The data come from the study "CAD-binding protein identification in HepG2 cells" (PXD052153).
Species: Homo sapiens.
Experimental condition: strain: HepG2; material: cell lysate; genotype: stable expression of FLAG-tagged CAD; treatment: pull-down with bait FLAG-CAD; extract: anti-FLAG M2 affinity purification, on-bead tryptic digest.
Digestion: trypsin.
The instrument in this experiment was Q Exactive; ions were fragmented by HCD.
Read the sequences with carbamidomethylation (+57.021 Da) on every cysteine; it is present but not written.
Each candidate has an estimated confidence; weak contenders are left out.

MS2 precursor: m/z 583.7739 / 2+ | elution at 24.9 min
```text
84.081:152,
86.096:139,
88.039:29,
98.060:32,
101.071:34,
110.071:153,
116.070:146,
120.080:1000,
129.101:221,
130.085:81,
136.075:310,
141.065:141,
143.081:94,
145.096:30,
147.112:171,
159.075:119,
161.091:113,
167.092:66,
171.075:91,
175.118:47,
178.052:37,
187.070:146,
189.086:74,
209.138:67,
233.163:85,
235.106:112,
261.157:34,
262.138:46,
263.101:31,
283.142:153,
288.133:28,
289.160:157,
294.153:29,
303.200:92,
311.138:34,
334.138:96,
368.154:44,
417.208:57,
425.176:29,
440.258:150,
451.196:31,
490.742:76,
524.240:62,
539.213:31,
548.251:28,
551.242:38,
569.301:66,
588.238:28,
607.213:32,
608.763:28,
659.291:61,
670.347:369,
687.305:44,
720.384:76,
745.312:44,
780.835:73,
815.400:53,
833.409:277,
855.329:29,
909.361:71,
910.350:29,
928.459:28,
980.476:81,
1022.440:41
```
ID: ADFYTEHGVK
Posterior probability: 99%
Elemental formula: C53H75N13O17
Explained intensity: 65%
Protein match: Multifunctional protein CAD (CAD, P27708)
Position in protein: 1349-1358
Precursor neutral mass: 1165.533 Da
Cleavage: one end was not made by the enzyme
Order not fixed by the main ion series: G8-V9
Marked peaks: 147.112: y1+, 303.200: y3+, 440.258: y4+, 569.301: y5+, 670.347: y6+, 833.409: y7+, 417.208: y7++, 980.476: y8+, 490.742: y8++, 548.251: y9++, 187.070: b2+, 334.138: b3+, 129.101: y1-H2O+, 130.085: y1-NH3+, 815.400: y7-H2O+, 159.075: a2+, 235.106: DF-CO internal, 263.101: DF internal, 283.142: FY-CO internal, 294.153: HGV internal, 311.138: FY internal, 368.154: TEH internal, 425.176: TEHG internal, 84.081: imm. K-NH3, 88.039: imm. D, 110.071: imm. H, 120.080: imm. F, 136.075: imm. Y